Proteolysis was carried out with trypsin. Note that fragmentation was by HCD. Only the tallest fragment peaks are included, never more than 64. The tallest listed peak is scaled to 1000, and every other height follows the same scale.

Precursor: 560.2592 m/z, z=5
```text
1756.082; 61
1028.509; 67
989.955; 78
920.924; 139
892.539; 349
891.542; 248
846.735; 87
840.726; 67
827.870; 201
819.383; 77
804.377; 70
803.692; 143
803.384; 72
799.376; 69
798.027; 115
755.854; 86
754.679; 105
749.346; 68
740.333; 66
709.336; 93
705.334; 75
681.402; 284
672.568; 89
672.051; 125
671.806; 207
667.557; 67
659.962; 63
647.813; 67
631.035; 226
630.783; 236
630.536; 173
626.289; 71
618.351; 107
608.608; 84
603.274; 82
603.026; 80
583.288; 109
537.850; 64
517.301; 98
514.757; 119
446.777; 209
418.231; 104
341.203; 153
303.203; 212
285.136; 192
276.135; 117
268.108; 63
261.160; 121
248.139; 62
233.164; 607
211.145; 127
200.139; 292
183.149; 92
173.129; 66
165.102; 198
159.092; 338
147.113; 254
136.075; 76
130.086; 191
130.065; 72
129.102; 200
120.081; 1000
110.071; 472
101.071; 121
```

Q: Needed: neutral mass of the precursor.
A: 2796.260 Da, found by subtracting 1.00728 from the m/z and multiplying the difference by 5.

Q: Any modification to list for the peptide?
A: Yes, as follows: deamidation on N12.

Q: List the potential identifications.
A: LFQFHFHWGSTN[Deamidated]EHGSEHTVDGVK
Conf.: 99%
Other possibilities: none in contention

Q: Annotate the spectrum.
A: immonium F 120.081, a2 233.164, immonium H 110.071, immonium W 159.092, y1 147.113, y3 303.203, y16^2 827.870, y1-H2O 129.102, internal-FH 285.136, y1-NH3 130.086, y21^3 803.692, y17^2 920.924, immonium Q 101.071, b2 261.160, y10^2 514.757, internal-FQ 276.135, y11^2 583.288, y6 618.351, y20^3 754.679, y4 418.231, y5 517.301, y14^2 755.854, y13^2 705.334, b6-NH3 803.384, y15^2 799.376, y10 1028.509, y12^2 647.813, y18^3 659.962, internal-FQ-CO 248.139